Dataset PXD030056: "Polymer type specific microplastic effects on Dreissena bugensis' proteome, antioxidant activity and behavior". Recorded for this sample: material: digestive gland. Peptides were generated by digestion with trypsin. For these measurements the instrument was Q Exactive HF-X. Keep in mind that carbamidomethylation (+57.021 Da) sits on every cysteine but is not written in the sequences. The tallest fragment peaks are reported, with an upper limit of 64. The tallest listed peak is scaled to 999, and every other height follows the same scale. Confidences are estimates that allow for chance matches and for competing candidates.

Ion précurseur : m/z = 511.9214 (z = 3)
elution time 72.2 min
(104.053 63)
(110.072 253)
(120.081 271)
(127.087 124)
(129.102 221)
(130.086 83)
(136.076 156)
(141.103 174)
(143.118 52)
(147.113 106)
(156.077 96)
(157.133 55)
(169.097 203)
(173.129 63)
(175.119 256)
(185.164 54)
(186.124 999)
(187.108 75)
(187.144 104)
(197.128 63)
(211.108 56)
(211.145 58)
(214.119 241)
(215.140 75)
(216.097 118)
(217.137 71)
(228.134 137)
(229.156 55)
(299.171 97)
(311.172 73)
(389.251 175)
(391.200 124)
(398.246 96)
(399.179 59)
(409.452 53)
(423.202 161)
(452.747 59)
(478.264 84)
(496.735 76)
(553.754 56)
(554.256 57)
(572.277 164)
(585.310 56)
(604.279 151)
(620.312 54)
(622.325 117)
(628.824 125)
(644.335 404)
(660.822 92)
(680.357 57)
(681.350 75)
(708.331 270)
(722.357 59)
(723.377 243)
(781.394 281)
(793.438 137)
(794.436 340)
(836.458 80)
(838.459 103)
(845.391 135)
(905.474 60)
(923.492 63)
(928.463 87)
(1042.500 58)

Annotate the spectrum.
175.12 is y1; 389.25 is y3; 708.33 is y6; 845.39 is y7; 423.20 is y7^2; 496.74 is y8^2; 553.75 is y9^2; 604.28 is y10^2; 660.82 is y11^2; 214.12 is b2; 644.34 is y6-CH4SO; 781.39 is y7-CH4SO; 391.20 is y7-CH4SO^2; 928.46 is y8-CH4SO; 572.28 is y10-CH4SO^2; 628.82 is y11-CH4SO^2; 186.12 is a2; 399.18 is int. NFH; 104.05 is immonium M; 110.07 is immonium H; 120.08 is immonium F; 554.26 is y9^2 13C

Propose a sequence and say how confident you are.
NVLTNFHGM[Oxidation]DLTR
Estimated probability: 99%